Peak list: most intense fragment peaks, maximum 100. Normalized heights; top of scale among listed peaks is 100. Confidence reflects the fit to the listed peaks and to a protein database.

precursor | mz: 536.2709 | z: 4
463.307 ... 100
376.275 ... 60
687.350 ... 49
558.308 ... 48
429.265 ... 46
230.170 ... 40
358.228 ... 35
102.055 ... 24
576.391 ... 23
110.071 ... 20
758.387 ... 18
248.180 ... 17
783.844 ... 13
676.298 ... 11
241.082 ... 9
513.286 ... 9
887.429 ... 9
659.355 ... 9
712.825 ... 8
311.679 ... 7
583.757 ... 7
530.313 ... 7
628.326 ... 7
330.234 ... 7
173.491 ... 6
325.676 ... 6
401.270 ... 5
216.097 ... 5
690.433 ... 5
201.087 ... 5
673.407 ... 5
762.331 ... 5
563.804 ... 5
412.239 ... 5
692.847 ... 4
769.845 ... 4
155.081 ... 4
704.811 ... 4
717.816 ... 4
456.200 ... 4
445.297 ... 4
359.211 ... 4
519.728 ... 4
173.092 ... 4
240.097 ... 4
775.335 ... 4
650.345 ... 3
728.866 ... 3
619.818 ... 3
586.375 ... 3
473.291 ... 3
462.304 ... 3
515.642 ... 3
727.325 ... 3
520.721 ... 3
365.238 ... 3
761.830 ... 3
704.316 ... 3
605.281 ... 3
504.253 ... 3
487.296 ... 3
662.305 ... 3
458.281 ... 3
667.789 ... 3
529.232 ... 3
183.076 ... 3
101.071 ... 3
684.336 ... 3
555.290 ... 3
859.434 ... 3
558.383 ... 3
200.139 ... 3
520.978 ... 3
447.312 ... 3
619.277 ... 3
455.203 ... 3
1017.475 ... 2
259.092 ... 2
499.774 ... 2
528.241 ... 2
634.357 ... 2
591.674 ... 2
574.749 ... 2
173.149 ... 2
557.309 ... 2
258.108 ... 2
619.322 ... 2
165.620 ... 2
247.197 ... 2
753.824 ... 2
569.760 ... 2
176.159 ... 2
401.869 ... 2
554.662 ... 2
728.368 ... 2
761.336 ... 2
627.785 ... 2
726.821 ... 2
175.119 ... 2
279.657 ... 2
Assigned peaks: no ion series assigned
First choice: unknown
Neutral mass: 2141.054 Da

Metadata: The sample was obtained from Sus scrofa domesticus. Experimental condition: strain: Large White; material: myocardial tissue. The proteins were cleaved with trypsin. MS2 spectra: HCD, acquired on Orbitrap Fusion.